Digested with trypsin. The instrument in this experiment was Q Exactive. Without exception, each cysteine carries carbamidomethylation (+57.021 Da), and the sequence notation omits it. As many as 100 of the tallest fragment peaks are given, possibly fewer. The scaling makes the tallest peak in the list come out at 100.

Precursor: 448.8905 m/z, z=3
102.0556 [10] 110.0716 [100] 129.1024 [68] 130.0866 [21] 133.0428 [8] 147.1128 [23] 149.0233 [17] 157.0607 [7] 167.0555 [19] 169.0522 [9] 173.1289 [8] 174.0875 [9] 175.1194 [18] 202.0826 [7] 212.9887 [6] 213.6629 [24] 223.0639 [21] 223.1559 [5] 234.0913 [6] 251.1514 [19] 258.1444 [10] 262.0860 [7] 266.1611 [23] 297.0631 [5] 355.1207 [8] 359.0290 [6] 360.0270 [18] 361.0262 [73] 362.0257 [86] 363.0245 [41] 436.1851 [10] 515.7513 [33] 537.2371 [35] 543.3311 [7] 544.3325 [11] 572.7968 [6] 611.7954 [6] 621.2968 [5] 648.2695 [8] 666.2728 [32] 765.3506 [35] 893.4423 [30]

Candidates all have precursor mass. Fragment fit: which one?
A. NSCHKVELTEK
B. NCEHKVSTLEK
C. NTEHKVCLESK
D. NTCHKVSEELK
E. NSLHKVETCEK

E; NSLHKVETCEK. b and y ions matched to peaks: 2 for A, 1 for B, 1 for C, 1 for D and 8 for E.

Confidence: very high, 99%
Identified fragments:
| m/z | ion |
|---|---|
| 102.06 | Imm-E |
| 110.07 | Imm-H |
| 129.10 | y1-H2O |
| 130.09 | y1-NH3 |
| 133.04 | Imm-C(cam) |
| 147.11 | y1 |
| 174.09 | a2 |
| 202.08 | b2 |
| 258.14 | y2-H2O |
| 436.19 | y3 |
| 515.75 | y8++ |
| 537.24 | y4 |
| 648.27 | y5-H2O |
| 666.27 | y5 |
| 765.35 | y6 |
| 893.44 | y7 |